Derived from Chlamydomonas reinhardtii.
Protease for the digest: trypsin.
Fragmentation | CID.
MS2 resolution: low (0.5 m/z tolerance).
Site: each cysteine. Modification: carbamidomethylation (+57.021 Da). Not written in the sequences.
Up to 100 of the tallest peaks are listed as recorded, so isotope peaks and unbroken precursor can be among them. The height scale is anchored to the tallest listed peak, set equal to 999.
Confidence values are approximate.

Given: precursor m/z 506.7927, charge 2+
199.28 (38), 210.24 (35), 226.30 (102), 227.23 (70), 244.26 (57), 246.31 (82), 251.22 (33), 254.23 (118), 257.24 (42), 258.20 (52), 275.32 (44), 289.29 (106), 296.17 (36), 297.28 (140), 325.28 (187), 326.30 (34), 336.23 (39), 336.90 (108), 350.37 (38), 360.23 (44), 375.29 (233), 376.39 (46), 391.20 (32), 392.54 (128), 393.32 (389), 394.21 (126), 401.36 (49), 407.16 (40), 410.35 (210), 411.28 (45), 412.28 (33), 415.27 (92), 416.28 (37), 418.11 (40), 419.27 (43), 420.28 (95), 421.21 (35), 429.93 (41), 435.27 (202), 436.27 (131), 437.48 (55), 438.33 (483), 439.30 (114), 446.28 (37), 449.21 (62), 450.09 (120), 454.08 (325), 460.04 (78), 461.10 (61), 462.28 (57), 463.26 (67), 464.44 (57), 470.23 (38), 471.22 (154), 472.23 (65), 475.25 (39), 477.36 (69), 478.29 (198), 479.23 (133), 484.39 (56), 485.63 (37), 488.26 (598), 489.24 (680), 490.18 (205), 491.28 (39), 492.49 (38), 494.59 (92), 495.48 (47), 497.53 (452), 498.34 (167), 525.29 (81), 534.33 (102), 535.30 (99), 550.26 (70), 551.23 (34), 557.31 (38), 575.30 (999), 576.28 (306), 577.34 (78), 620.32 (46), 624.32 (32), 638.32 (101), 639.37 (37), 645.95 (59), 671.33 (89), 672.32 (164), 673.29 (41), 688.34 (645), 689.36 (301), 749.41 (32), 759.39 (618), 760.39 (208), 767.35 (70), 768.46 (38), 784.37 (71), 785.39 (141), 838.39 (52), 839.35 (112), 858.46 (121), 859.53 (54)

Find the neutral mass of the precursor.
Applying (m/z − 1.00728) × 2 yields 1011.571 Da.

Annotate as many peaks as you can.
y3 +EAR 375.29, y4 +L 488.26, y5 +S 575.30, y6 +L 688.34, y7 +A 759.39, y8 +V 858.46, y9++ +P 478.29, b3 +GPV 254.23, b4 +A 325.28, b5 +L 438.33, b6 +S 525.29, b7 +L 638.32, b8 +E 767.35, b9 +A 838.39, y4-H2O 470.23, y4-NH3 471.22, y5-H2O 557.31, y6-NH3 671.33, b5-H2O 420.28, b7-H2O 620.32, b8-H2O 749.41, prec-H2O++ 497.53, y3 13C 376.39, b5-H2O 13C 421.21, b5 13C 439.30, y4-NH3 13C 472.23, y5 13C 576.28, b7 13C 639.37, y6 13C 689.36, y7 13C 760.39, b8 13C 768.46, y8 13C 859.53

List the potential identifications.
GPVALSLEAR (99%)

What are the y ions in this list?
y3, y4, y5, y6, y7, y8 and y9.

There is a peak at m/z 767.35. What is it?
m/z 767.35 is identified as b8, representing the first 8 residues (GPVALSLE), charge 1+.

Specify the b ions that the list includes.
b3, b4, b5, b6, b7, b8 and b9.